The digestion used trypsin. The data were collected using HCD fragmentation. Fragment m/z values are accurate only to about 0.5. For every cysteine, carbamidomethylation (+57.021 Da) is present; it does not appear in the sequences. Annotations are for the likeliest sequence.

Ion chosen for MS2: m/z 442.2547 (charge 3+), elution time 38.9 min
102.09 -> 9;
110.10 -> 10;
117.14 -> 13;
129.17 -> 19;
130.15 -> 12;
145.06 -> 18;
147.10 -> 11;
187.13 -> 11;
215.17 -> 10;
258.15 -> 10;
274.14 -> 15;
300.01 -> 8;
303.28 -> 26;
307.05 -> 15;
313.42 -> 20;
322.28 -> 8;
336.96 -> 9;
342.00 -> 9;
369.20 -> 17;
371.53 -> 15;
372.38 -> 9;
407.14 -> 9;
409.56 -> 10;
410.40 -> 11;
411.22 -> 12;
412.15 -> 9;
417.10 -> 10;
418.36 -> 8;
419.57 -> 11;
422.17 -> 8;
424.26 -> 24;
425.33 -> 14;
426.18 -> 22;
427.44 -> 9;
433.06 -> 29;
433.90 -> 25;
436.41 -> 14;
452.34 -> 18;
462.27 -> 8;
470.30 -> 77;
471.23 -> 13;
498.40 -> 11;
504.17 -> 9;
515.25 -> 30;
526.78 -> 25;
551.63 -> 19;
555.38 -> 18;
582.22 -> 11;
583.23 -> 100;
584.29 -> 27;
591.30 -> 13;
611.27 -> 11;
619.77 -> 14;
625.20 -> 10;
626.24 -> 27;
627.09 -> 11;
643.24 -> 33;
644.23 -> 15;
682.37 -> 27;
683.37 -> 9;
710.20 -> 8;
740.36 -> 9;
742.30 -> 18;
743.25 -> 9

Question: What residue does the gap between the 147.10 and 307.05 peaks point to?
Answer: A residue mass of 160.03, that of cysteine (C) with carbamidomethylation, matches the observed gap of 159.95.

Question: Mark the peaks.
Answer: 110.10 imm(H) | 147.10 y1 | 307.05 y2 | 322.28 y5^2 | 369.20 b3 | 426.18 y3-18 | 470.30 b4 | 471.23 b4 M+1 | 515.25 y4 | 583.23 b5 | 584.29 b5 M+1 | 643.24 y5 | 644.23 y5 M+1 | 682.37 b6 | 683.37 b6 M+1 | 742.30 y6 | 743.25 y6 M+1

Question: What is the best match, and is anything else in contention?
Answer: RVLTIVQAHCK (confidence 99%)

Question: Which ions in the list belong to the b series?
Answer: b3, b4, b5 and b6.

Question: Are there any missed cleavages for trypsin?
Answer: Missed after R1; count 1.